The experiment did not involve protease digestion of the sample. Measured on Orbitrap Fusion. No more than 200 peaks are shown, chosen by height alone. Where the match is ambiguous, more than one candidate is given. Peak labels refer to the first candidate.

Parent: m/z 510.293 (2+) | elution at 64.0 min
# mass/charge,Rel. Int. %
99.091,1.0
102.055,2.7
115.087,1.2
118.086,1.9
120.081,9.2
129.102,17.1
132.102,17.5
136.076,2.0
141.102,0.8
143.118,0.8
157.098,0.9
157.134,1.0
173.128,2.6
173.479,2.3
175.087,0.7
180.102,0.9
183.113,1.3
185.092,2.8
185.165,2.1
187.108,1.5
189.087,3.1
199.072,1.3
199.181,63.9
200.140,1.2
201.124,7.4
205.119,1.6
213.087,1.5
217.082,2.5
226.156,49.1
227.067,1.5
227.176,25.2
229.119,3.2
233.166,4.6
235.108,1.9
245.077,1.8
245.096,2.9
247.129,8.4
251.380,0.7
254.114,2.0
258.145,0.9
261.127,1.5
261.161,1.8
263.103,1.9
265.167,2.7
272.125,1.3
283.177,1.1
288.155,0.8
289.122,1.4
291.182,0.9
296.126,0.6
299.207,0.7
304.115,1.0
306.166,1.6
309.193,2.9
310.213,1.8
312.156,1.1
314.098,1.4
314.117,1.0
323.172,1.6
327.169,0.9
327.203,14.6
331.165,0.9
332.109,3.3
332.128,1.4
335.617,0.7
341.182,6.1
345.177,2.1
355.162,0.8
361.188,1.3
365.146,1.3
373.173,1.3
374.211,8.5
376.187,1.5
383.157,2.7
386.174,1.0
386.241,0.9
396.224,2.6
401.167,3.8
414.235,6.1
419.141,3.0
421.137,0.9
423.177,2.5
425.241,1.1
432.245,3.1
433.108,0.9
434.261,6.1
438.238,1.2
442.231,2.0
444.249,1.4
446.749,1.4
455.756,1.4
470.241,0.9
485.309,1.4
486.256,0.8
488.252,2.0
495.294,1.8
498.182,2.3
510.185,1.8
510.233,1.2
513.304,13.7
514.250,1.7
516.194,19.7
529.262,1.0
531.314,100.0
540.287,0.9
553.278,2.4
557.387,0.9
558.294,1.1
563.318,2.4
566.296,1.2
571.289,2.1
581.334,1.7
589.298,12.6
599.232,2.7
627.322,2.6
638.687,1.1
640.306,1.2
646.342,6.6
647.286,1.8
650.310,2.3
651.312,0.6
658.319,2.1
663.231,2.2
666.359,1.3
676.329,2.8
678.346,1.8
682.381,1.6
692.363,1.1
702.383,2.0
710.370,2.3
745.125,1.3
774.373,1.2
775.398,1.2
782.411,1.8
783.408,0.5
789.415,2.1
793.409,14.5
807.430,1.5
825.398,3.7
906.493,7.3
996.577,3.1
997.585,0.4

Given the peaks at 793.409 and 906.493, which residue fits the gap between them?
Gap: 113.084 | Match: leucine or isoleucine (L/I) | Residue mass: 113.084

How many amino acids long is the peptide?
It has 9 residues.

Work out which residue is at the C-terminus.
V = valine.

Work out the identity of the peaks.
m/z 118.09: y1 +V
m/z 205.12: y2 +S
m/z 306.17: y3 +T
m/z 434.26: y4 +K
m/z 531.31: y5 +P
m/z 646.34: y6 +D
m/z 793.41: y7 +F
m/z 906.49: y8 +L
m/z 227.18: b2 +IL
m/z 187.11: y2-H2O
m/z 288.16: y3-H2O
m/z 513.30: y5-H2O
m/z 775.40: y7-H2O
m/z 199.18: a2
m/z 185.09: int(DP-CO)
m/z 189.09: int(TS)
m/z 213.09: int(DP)
m/z 226.16: int(PK)
m/z 233.17: int(LF-CO)
m/z 235.11: int(FD-CO)
m/z 261.16: int(LF)
m/z 263.10: int(FD)
m/z 309.19: int(PKT-H2O)
m/z 327.20: int(PKT)
m/z 341.18: int(DPK)
m/z 376.19: int(LFD)
m/z 414.24: int(PKTS)
m/z 442.23: int(DPKT)
m/z 488.25: int(FDPK)
m/z 120.08: immonium F

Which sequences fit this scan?
ILFDPKTSV
Confidence in the match: 99%
Close rivals: none

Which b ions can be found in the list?
b2.

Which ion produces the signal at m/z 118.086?
m/z 118.086 is due to y1, that is, the last residue (V), charge 1+.

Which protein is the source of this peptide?
CAP-Gly domain-containing linker protein 4 (CLIP4, Q8N3C7), residues 59 to 67.